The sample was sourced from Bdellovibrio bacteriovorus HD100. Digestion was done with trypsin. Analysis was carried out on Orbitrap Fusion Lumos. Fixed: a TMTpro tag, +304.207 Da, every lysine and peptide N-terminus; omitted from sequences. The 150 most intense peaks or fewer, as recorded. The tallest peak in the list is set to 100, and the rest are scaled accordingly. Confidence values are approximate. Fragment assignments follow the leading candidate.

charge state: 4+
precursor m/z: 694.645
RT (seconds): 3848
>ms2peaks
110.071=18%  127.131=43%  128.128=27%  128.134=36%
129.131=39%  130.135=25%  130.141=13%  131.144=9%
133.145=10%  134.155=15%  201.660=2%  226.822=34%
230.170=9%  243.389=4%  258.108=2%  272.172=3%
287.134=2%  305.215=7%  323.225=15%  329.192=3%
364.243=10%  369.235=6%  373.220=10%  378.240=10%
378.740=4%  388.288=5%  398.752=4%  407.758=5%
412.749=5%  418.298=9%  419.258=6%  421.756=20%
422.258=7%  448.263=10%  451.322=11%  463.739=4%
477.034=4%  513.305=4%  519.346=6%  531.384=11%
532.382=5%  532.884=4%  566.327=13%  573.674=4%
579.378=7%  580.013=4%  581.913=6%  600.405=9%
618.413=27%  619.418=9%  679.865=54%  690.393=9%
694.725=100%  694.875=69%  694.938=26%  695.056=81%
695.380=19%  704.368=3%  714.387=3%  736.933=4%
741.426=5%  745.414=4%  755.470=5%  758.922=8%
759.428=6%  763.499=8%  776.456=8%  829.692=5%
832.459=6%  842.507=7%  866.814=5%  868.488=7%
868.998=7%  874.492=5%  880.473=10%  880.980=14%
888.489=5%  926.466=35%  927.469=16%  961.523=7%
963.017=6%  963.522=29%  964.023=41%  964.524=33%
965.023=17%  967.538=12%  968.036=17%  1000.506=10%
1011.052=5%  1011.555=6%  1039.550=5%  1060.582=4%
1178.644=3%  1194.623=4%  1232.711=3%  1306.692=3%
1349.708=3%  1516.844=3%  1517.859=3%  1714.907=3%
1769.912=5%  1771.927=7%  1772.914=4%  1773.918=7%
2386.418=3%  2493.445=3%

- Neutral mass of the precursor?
  The value is 2774.551 Da, the product of (m/z − 1.00728) and 4.

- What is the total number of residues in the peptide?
  The peptide has 19 residues.

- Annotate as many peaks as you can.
  272.17 → y2 +PR
373.22 → y3 +T
926.47 → y8
463.74 → y8^2
1039.55 → y9 +I
868.49 → y12^2 +TYK
967.54 → y14^2 +PT
1011.05 → y15^2 +S
418.30 → b1 +L
531.38 → b2 +L
618.41 → b3 +S
755.47 → b4 +H
378.24 → b4^2
842.51 → b5 +S
421.76 → b5^2
600.41 → b3-18
369.24 → b4-18^2
412.75 → b5-18^2
690.39 → p-17^4
110.07 → immonium H
305.22 → whole tag
127.13 → reporter
128.13 → reporter
128.13 → reporter
129.13 → reporter
130.14 → reporter
130.14 → reporter
131.14 → reporter
133.15 → reporter
134.16 → reporter
378.74 → b4^2 13C
422.26 → b5^2 13C
532.38 → b2 13C
619.42 → b3 13C
927.47 → y8 13C
968.04 → y14^2 13C
1011.56 → y15^2 13C

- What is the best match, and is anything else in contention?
  LLSHSPTTYKIPNVQDTPR, 99%

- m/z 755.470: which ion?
  The peak at m/z 755.470 comes from b4, that is, the first 4 residues (LLSH), charge 1+.

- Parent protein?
  Xanthine dehydrogenase, C-terminal subunit (xdhB, Q6MJY2), residues 688 to 706.

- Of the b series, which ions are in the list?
  b1, b2, b3, b4 and b5.